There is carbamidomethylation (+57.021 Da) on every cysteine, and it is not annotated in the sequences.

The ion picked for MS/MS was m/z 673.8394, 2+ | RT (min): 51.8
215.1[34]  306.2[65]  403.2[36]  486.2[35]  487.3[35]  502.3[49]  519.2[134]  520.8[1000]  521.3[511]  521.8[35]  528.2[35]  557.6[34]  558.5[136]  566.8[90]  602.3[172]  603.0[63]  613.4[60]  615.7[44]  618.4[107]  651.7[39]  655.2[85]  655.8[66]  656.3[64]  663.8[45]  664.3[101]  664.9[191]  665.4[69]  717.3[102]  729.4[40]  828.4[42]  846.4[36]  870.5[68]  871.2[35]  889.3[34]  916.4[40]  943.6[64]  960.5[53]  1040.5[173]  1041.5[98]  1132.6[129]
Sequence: TLTANEVVDQEK
Est. probability: 0.99
Elemental formula: C56H95N15O23
Backbone bonds with an ion: 7 of 11
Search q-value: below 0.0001
Residues the ladder does not order: T1-L2, T3-A4, Q10-K12
Assigned peaks:
215.1[34] [b2]  306.2[65] [n/a]  403.2[36] [n/a]  486.2[35] [n/a]  487.3[35] [n/a]  502.3[49] [y4-NH3]  519.2[134] [y4]  520.8[1000] [n/a]  521.3[511] [n/a]  521.8[35] [n/a]  528.2[35] [n/a]  557.6[34] [n/a]  558.5[136] [n/a]  566.8[90] [y10²⁺]  602.3[172] [a6]  603.0[63] [n/a]  613.4[60] [b6-NH3]  615.7[44] [n/a]  618.4[107] [y5]  651.7[39] [n/a]  655.2[85] [n/a]  655.8[66] [n/a]  656.3[64] [n/a]  663.8[45] [n/a]  664.3[101] [n/a]  664.9[191] [prec-H2O²⁺]  665.4[69] [n/a]  717.3[102] [y6]  729.4[40] [b7]  828.4[42] [n/a]  846.4[36] [y7]  870.5[68] [n/a]  871.2[35] [n/a]  889.3[34] [n/a]  916.4[40] [n/a]  943.6[64] [b9]  960.5[53] [y8]  1040.5[173] [n/a]  1041.5[98] [n/a]  1132.6[129] [y10]

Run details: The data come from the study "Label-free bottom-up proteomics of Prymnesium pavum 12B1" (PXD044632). Source organism: Prymnesium parvum. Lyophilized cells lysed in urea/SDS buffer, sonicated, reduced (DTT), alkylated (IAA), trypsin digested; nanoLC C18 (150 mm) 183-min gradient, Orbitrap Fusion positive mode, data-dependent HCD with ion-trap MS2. Recorded for this sample: strain: 12B1; material: lyophilized cell pellet; extract: tryptic peptides (urea/SDS lysate). The sample was digested using trypsin. Which instrument and fragmentation? Orbitrap Fusion and CID. Fragment m/z values are accurate only to about 0.5.